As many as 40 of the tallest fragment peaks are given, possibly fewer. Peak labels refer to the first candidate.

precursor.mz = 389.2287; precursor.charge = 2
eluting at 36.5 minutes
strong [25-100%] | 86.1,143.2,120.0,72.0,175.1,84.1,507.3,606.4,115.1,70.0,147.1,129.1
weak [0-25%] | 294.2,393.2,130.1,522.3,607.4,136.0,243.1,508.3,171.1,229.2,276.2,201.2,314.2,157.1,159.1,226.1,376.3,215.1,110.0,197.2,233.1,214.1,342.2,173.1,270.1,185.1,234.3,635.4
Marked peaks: 147.1: y1+; 294.2: y2+; 393.2: y3+; 522.3: y4+; 635.4: y5+; 143.2: b2+; 129.1: y1-H2O+; 276.2: y2-H2O+; 115.1: a2+; 72.0: immonium V; 86.1: immonium L/I; 120.0: immonium F
Shortlist: {"AALEVFK": "99%"}
Modifications: none
Error: -0.5 ppm
Share of listed intensity explained: 50%
Backbone bonds with an ion: 5 of 6
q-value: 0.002
Taxon: Toxoplasma gondii
Observed mass: 776.443 Da
Order not shown by the fragments: none

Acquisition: The specimen is from Toxoplasma gondii. Proteins were cut into peptides with trypsin. Analysis was carried out on Orbitrap Eclipse. The fragment scans are low resolution (about ±0.5 m/z).